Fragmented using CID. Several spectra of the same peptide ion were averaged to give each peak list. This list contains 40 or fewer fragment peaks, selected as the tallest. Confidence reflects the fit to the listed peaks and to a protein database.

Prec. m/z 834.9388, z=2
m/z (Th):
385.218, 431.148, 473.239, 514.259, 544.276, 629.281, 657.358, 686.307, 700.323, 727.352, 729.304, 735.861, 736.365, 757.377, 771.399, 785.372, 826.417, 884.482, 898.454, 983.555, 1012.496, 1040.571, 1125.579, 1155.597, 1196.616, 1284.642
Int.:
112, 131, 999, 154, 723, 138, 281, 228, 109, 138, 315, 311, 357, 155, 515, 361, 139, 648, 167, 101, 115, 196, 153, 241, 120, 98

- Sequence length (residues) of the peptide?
  16 amino acid residues.

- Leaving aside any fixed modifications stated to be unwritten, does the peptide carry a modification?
  No, nothing to report.

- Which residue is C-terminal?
  R, arginine.

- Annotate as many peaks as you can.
  * 473.239 = y5
* 544.276 = y6 +A
* 657.358 = y7 +I
* 771.399 = y8 +N
* 884.482 = y9 +L
* 983.555 = y10 +V
* 1040.571 = y11 +G
* 1155.597 = y12 +D
* 1284.642 = y13 +E
* 735.861 = y14(2+) +W
* 385.218 = b3 +VVW
* 514.259 = b4 +E
* 629.281 = b5 +D
* 686.307 = b6 +G
* 785.372 = b7 +V
* 898.454 = b8 +L
* 1012.496 = b9 +N
* 1125.579 = b10 +I
* 1196.616 = b11 +A
* 727.352 = y14-NH3(2+)
* 757.377 = a7
* 826.417 = prec-NH3(2+)
* 431.148 = internal WED
* 736.365 = y14(2+) isotope

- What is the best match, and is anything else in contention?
  1) VVWEDGVLNIAPGSGR: 99%

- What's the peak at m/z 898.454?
  At m/z 898.454: b8, corresponding to the first 8 residues (VVWEDGVL), charge 1+.

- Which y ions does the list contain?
  y5, y6, y7, y8, y9, y10, y11, y12, y13 and y14.

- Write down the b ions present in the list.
  b3, b4, b5, b6, b7, b8, b9, b10 and b11.